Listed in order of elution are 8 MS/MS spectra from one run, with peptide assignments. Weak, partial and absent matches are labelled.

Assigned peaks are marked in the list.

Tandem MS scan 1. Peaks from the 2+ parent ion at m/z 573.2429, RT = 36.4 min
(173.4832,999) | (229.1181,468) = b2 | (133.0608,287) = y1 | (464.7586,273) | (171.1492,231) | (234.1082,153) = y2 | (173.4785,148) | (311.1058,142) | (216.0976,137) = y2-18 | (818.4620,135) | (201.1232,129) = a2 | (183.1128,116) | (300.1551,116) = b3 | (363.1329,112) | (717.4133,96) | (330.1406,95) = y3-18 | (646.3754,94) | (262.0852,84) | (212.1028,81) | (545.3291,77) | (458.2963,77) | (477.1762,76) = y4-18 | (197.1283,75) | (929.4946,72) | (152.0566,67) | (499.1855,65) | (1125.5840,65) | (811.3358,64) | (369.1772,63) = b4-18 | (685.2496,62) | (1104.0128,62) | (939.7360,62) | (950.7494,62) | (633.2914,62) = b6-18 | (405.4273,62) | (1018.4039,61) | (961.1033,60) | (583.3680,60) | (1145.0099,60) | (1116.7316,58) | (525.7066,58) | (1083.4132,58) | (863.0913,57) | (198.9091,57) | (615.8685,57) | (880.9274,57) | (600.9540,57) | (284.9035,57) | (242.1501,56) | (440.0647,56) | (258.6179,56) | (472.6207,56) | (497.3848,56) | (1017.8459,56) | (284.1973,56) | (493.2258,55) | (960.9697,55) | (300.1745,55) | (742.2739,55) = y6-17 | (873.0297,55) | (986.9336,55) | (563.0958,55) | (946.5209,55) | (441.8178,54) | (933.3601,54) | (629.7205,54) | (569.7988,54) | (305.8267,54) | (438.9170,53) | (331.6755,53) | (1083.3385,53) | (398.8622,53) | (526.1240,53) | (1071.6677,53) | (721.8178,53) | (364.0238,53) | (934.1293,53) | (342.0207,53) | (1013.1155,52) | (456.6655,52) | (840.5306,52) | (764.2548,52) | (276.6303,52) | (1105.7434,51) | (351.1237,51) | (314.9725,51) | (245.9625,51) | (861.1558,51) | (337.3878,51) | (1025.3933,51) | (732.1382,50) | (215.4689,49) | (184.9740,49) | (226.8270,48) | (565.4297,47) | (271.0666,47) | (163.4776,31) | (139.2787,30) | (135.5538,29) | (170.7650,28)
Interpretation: IDASTYM[Oxidation]NTN [good, 90%]
Calculated monoisotopic mass: 1144.4707 Da
Share of listed intensity explained: 20%
Residues the ladder does not order: I1-D2, S4-N8

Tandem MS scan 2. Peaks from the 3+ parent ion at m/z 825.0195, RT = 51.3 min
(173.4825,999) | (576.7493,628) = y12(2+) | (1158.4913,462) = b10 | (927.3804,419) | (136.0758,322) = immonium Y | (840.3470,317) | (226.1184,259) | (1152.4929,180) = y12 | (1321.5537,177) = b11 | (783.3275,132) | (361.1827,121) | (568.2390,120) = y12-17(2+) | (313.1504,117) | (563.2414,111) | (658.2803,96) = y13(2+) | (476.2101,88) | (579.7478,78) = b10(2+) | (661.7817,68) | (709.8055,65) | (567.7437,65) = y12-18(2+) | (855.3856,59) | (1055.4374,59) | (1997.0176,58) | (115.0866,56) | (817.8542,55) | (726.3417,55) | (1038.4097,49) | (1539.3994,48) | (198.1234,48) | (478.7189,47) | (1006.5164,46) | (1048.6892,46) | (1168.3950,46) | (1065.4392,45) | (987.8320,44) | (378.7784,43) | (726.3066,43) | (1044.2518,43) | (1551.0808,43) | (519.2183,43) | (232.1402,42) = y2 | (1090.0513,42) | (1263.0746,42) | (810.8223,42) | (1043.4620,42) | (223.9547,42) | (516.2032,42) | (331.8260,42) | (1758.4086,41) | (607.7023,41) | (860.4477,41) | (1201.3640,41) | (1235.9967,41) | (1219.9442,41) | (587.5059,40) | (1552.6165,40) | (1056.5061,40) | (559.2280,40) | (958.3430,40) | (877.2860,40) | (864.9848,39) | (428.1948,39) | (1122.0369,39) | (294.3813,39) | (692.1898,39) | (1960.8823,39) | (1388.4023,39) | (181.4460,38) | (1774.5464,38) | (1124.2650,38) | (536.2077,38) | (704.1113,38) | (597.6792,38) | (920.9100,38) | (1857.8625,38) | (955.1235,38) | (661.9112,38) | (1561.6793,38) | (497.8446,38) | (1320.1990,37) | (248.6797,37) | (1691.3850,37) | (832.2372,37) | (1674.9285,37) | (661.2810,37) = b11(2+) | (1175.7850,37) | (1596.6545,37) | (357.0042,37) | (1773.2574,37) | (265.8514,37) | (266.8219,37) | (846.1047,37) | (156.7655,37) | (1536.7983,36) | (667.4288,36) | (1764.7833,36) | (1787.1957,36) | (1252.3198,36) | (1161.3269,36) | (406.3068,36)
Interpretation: FNGPMASRHC[Carbamidomethyl]YNGGGGAM[Oxidation]C[Carbamidomethyl]VTGR [tentative, 60%]

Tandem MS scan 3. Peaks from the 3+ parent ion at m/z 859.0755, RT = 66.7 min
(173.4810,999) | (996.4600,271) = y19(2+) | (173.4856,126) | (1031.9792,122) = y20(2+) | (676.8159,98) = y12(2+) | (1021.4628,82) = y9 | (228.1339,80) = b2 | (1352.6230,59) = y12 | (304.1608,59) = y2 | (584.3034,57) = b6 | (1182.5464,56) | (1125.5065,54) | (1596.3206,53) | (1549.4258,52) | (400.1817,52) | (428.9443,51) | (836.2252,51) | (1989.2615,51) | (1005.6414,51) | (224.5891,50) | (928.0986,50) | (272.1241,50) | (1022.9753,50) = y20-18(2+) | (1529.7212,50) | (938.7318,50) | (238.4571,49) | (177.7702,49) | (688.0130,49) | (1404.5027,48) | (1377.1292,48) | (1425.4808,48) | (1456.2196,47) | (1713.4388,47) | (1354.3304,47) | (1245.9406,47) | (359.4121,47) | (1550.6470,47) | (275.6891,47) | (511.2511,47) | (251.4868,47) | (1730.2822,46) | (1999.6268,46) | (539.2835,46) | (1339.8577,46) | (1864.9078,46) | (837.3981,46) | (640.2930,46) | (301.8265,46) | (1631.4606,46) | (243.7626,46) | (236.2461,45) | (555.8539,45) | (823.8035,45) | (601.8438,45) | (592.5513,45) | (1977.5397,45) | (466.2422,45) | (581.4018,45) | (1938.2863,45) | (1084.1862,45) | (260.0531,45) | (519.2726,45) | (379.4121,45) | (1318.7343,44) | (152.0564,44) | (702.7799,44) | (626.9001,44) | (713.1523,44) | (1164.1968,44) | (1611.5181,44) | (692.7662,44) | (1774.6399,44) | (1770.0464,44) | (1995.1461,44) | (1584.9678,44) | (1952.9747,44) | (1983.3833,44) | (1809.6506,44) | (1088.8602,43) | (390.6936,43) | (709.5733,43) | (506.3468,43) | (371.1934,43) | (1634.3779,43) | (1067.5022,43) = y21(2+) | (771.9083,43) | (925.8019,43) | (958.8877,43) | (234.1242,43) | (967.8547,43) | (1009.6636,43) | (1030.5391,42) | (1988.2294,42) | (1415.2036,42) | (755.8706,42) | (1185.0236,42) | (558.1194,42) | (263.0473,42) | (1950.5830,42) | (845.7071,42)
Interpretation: LNVDAAPAEAAAEPPHPSGM[Oxidation]TLDER [good, 90%]
Calculated monoisotopic mass: 2574.2020 Da
Share of listed intensity explained: 15%
Residues the ladder does not order: L1-N2, V3-D4, P7-E13, P14-H16, P17-D23, E24-R25

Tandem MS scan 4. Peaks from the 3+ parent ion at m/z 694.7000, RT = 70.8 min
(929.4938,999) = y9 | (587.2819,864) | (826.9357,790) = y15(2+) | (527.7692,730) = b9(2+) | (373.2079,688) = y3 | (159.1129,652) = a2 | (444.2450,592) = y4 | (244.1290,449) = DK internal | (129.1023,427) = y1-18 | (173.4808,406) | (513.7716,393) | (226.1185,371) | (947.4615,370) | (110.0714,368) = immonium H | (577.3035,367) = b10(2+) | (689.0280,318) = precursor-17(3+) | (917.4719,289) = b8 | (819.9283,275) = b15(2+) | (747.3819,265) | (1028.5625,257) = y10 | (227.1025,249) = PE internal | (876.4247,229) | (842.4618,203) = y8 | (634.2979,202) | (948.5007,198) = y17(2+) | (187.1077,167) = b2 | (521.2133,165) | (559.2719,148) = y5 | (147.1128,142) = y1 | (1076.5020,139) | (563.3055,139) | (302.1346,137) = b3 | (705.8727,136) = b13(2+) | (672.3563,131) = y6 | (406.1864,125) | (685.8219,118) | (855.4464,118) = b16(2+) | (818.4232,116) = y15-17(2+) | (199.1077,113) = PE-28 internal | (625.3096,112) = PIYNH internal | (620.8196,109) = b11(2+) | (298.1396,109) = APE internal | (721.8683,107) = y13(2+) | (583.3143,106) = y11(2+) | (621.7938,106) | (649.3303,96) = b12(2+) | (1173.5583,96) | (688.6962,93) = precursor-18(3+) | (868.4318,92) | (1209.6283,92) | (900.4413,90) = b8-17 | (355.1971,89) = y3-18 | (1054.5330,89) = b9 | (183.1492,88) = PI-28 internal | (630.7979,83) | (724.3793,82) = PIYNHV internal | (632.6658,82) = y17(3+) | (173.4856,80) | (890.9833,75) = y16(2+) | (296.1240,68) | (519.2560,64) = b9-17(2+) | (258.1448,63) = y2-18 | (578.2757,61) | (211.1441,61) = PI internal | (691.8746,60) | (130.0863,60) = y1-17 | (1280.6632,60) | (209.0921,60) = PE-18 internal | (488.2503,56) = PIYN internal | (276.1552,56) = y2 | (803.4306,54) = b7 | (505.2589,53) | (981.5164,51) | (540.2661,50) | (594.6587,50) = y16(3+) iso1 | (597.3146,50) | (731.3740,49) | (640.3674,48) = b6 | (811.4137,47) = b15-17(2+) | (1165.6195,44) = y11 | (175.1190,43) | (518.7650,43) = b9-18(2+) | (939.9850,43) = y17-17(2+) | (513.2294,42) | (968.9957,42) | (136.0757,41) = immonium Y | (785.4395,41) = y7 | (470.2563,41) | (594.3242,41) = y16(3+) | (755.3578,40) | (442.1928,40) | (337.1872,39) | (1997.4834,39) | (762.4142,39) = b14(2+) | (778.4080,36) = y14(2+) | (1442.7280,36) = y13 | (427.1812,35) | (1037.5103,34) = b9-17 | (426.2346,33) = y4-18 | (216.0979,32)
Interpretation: SVDKPIYNHVSGLIDAPEK [firm, 99%]
Calculated monoisotopic mass: 2081.0793 Da
Share of listed intensity explained: 69%
Residues the ladder does not order: S1-V2

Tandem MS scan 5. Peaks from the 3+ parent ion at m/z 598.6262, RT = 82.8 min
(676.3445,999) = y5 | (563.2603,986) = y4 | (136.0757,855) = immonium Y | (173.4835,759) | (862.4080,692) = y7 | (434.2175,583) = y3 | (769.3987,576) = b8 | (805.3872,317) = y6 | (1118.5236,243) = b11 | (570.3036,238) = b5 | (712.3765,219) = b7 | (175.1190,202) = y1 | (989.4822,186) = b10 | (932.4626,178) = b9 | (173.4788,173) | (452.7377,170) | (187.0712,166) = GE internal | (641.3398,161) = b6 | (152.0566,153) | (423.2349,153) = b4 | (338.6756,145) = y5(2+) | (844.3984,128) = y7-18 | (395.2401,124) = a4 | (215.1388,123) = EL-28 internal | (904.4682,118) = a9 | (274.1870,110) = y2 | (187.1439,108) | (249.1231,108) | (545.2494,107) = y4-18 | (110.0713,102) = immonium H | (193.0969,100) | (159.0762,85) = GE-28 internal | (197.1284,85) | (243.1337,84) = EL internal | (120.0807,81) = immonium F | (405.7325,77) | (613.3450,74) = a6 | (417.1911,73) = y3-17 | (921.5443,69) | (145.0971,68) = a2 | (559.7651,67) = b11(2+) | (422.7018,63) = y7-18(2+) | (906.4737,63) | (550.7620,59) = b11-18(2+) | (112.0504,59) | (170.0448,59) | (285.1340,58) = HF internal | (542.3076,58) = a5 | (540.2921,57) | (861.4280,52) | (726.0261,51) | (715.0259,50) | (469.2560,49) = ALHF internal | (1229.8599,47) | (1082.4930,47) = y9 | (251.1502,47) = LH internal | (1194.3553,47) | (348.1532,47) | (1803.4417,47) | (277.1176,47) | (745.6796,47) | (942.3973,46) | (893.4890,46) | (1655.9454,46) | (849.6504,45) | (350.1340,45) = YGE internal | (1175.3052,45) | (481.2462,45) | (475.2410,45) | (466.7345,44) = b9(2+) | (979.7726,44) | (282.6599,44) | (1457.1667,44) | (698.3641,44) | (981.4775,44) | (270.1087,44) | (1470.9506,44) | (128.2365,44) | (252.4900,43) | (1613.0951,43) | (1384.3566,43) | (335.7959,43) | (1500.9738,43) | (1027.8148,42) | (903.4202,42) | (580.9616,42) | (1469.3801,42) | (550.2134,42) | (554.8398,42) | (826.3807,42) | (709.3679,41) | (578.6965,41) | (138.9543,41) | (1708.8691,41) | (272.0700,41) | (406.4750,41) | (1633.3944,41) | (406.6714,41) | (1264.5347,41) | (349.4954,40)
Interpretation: TALHFAAGYGELEC[Carbamidomethyl]VR [good, 95%]
Calculated monoisotopic mass: 1792.8567 Da
Share of listed intensity explained: 68%
Residues the ladder does not order: T1-H4

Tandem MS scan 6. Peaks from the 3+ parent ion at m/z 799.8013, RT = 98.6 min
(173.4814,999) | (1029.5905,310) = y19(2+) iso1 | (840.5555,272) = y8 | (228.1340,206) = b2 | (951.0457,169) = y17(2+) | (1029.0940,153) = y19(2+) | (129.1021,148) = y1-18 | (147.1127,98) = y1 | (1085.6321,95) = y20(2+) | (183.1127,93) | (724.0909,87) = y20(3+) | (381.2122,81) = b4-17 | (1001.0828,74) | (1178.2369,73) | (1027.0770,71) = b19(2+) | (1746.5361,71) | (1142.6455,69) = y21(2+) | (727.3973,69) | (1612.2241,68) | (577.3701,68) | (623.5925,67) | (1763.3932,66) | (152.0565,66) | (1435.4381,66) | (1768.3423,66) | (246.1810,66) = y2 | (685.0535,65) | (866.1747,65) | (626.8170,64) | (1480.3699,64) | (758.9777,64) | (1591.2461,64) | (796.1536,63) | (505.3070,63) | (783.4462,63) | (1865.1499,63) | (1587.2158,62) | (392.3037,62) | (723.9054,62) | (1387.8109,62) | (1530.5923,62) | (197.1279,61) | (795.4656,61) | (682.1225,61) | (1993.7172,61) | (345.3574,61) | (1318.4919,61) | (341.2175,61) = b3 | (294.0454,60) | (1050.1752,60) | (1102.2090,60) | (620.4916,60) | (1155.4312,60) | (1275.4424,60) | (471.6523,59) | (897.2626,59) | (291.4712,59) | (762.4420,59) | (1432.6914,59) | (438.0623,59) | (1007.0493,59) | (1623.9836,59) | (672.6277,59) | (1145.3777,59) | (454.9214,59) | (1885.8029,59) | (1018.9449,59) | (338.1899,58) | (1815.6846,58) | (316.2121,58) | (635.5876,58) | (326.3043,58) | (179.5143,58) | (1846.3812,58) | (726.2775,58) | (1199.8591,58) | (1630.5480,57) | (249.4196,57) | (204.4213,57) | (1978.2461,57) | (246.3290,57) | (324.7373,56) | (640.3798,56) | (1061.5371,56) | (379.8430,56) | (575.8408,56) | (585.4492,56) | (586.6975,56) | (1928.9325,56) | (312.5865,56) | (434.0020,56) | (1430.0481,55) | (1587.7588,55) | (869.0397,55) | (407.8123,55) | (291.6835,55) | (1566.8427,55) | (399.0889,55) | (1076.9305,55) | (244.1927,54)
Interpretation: LNLGVGAYRDEQLKPVVLSVVK [good, 90%]
Calculated monoisotopic mass: 2396.3791 Da
Share of listed intensity explained: 23%
Residues the ladder does not order: G4-V5, G6-K14, P15-S19

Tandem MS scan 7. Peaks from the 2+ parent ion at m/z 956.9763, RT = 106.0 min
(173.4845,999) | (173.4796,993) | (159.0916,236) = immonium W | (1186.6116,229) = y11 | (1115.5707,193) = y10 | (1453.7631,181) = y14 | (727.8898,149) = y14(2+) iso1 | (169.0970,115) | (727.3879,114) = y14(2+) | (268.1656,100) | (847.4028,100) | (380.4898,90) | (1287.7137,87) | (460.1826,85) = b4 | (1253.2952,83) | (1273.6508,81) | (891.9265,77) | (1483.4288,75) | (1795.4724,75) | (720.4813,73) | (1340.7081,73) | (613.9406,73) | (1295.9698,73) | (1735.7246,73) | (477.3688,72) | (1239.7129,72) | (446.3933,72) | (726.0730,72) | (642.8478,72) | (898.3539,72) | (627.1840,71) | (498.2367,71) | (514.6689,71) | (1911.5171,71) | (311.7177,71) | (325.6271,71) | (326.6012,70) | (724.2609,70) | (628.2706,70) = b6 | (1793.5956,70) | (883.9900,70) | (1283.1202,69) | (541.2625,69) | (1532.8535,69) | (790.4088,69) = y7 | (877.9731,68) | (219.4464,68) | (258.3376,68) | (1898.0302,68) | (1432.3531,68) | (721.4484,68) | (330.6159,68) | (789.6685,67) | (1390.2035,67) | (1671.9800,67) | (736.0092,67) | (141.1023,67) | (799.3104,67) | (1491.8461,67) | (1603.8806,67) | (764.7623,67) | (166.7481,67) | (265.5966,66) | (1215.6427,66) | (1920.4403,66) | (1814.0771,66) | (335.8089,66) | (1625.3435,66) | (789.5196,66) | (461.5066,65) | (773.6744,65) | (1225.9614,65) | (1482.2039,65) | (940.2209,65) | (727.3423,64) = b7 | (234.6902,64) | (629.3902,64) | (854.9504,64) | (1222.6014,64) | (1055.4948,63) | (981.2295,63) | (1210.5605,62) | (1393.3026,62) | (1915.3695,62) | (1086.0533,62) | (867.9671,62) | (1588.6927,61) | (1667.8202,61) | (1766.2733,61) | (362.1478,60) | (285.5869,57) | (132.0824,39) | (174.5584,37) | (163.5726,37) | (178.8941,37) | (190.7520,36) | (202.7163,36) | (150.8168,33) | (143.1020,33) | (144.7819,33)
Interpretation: SGEWPAVAPVEWEVTGAK [good, 90%]
Calculated monoisotopic mass: 1911.9367 Da
Share of listed intensity explained: 15%
Residues the ladder does not order: S1-W4, P5-A6, P9-E11, W12-K18

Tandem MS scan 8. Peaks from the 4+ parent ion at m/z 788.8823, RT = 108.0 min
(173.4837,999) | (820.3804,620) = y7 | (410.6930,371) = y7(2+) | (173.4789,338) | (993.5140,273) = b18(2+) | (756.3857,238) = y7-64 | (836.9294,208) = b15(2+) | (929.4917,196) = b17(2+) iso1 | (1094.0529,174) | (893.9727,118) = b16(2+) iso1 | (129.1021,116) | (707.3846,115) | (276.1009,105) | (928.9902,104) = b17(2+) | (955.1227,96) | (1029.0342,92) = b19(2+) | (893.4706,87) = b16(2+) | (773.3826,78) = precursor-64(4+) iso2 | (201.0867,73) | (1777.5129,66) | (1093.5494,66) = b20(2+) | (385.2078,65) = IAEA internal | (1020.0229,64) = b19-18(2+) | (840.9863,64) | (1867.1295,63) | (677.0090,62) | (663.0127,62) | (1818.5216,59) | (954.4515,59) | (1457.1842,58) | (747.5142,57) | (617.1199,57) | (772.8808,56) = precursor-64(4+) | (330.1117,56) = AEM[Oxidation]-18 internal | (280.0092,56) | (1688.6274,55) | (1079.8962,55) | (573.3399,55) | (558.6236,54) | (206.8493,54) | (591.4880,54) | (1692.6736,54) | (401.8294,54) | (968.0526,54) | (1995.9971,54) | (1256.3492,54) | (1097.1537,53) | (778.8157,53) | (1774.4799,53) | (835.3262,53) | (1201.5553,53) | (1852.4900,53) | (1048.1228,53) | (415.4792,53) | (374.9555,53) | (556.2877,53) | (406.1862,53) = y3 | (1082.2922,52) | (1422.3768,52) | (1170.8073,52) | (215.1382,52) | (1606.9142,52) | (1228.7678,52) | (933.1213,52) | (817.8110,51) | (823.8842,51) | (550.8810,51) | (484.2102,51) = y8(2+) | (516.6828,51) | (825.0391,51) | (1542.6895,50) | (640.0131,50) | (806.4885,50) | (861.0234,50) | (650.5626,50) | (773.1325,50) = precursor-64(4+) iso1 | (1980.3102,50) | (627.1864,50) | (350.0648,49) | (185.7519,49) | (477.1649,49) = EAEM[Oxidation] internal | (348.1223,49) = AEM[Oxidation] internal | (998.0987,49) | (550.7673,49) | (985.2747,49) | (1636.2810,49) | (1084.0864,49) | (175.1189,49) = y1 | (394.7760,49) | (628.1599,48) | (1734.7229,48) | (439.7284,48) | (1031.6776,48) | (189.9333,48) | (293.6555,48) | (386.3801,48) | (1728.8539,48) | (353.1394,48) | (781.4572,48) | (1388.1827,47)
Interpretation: VKDIAEADFGRLEIDLAEAEM[Oxidation]PGLM[Oxidation]AC[Carbamidomethyl]R [good, 90%]
Calculated monoisotopic mass: 3151.4988 Da
Share of listed intensity explained: 34%
Residues the ladder does not order: V1-D15, P22-M25, A26-C27

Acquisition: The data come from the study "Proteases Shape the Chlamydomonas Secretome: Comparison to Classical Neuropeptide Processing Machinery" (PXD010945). Sample: Chlamydomonas reinhardtii. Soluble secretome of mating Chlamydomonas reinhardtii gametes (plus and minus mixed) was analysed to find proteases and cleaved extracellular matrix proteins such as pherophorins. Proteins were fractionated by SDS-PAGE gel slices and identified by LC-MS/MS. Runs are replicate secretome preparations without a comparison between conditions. Sample details: material: soluble secretome of mating gametes; extract: SDS-PAGE gel slice, tryptic digest. Proteolysis: trypsin. Mass spectrometer Orbitrap Fusion, fragmentation HCD.